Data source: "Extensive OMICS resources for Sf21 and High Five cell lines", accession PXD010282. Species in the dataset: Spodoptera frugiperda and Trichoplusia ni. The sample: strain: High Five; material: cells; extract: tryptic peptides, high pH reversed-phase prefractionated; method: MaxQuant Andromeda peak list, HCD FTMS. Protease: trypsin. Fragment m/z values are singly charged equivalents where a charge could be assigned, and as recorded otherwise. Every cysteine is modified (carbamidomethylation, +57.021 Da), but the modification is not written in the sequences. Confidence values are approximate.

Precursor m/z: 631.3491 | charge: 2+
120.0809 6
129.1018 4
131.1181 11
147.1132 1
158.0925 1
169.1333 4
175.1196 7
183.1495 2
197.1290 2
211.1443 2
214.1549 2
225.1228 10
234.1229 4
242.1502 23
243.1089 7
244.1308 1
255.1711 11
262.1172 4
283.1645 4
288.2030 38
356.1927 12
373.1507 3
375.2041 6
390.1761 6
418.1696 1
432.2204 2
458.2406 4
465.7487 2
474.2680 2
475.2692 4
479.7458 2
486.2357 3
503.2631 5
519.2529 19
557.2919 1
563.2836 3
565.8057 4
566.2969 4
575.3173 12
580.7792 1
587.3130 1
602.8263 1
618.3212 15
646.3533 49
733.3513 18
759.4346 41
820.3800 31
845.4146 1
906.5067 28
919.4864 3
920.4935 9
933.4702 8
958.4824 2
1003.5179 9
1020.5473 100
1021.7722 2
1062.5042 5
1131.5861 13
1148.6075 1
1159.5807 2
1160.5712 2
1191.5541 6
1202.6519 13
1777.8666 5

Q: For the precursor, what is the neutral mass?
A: M = (m/z − 1.00728) × 2 = 1260.684 Da.

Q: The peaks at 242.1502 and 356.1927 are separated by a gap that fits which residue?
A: Gap: 114.0425 | Match: asparagine (N) | Residue mass: 114.0429

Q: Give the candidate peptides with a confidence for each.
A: IQNFIATADLR
Estimated confidence: 0.99
Other candidates: n/a

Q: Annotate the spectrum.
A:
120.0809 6 Imm-F
129.1018 4 ?
131.1181 11 ?
147.1132 1 ?
158.0925 1 y1-NH3
169.1333 4 ?
175.1196 7 y1
183.1495 2 ?
197.1290 2 ?
211.1443 2 ?
214.1549 2 a2
225.1228 10 b2-NH3
234.1229 4 NF-CO internal
242.1502 23 b2
243.1089 7 QN internal
244.1308 1 ATA internal
255.1711 11 ?
262.1172 4 NF internal
283.1645 4 ?
288.2030 38 y2
356.1927 12 b3
373.1507 3 ?
375.2041 6 NFI internal
390.1761 6 QNF internal
418.1696 1 ?
432.2204 2 ?
458.2406 4 ?
465.7487 2 ?
474.2680 2 y4
475.2692 4 a4
479.7458 2 ?
486.2357 3 b4-NH3
503.2631 5 b4
519.2529 19 ?
557.2919 1 ?
563.2836 3 ?
565.8057 4 y10-H2O 2+
566.2969 4 y10-NH3 2+
575.3173 12 y5
580.7792 1 ?
587.3130 1 ?
602.8263 1 ?
618.3212 15 ?
646.3533 49 y6
733.3513 18 ?
759.4346 41 y7
820.3800 31 ?
845.4146 1 ?
906.5067 28 y8
919.4864 3 ?
920.4935 9 ?
933.4702 8 ?
958.4824 2 ?
1003.5179 9 y9-NH3
1020.5473 100 y9
1021.7722 2 ?
1062.5042 5 ?
1131.5861 13 y10-NH3
1148.6075 1 y10
1159.5807 2 ?
1160.5712 2 ?
1191.5541 6 ?
1202.6519 13 ?
1777.8666 5 ?

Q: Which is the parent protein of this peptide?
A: Uncharacterized protein LOC118281588 (LOC118281588, A0A9R0DK71, Spodoptera frugiperda), residues 244 to 254; it is shared, with other genes numbering 2.